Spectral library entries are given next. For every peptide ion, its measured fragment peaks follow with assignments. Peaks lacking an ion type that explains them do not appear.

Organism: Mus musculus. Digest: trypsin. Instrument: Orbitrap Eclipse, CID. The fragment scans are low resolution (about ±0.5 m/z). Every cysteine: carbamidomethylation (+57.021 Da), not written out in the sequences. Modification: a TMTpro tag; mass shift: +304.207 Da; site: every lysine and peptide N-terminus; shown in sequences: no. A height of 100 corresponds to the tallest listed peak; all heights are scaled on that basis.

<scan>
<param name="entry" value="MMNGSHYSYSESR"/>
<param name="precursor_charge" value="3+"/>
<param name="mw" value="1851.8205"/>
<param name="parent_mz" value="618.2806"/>
<peak_list>
<pt moz="262.13" height="55" annotation="y2"/>
<pt moz="436.24" height="5" annotation="b1"/>
<pt moz="478.27" height="12" annotation="y4"/>
<pt moz="481.84" height="100" annotation="b6^2"/>
<pt moz="514.89" height="48" annotation="y8^2"/>
<pt moz="549.35" height="23" annotation="y9-H2O^2 or b2-H2O"/>
<pt moz="554.37" height="8" annotation="b7-H2O^2"/>
<pt moz="558.28" height="7" annotation="y9^2"/>
<pt moz="563.39" height="62" annotation="b7^2"/>
<pt moz="586.62" height="6" annotation="y10^2"/>
<pt moz="597.85" height="14" annotation="b8-H2O^2"/>
<pt moz="612.43" height="22" annotation="prec-H2O^3"/>
<pt moz="641.21" height="23" annotation="y5"/>
<pt moz="642.25" height="5" annotation="y5+i"/>
<pt moz="688.15" height="8" annotation="b9^2"/>
<pt moz="722.92" height="20" annotation="b10-H2O^2"/>
<pt moz="728.13" height="76" annotation="y6"/>
<pt moz="729.15" height="40" annotation="y6+i"/>
<pt moz="731.86" height="9" annotation="b10^2"/>
<pt moz="738.25" height="13" annotation="b4"/>
<pt moz="787.41" height="79" annotation="b11-H2O^2"/>
<pt moz="796.62" height="77" annotation="b11^2"/>
<pt moz="807.26" height="16" annotation="b5-H2O"/>
<pt moz="825.30" height="57" annotation="b5"/>
<pt moz="891.36" height="80" annotation="y7"/>
<pt moz="892.35" height="35" annotation="y7+i"/>
<pt moz="962.40" height="5" annotation="b6"/>
<pt moz="1028.41" height="8" annotation="y8"/>
</peak_list>
</scan>
ID confidence: 0.99

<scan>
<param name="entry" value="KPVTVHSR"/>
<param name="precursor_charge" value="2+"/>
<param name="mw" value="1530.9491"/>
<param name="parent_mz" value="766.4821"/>
<peak_list>
<pt moz="262.10" height="4" annotation="y2"/>
<pt moz="399.38" height="7" annotation="y3"/>
<pt moz="498.42" height="8" annotation="y4"/>
<pt moz="599.29" height="14" annotation="y5"/>
<pt moz="636.09" height="21" annotation="b6^2"/>
<pt moz="709.42" height="7" annotation="a1"/>
<pt moz="737.57" height="95" annotation="b1"/>
<pt moz="757.64" height="45" annotation="prec-H2O^2"/>
<pt moz="777.42" height="4" annotation="y7-H2O"/>
<pt moz="795.61" height="100" annotation="y7"/>
<pt moz="933.58" height="8" annotation="b3"/>
<pt moz="1034.61" height="5" annotation="b4"/>
<pt moz="1133.80" height="4" annotation="b5"/>
<pt moz="1270.98" height="8" annotation="b6"/>
<pt moz="1357.83" height="18" annotation="b7"/>
<pt moz="1358.95" height="5" annotation="b7+i"/>
</peak_list>
</scan>
ID confidence: 0.99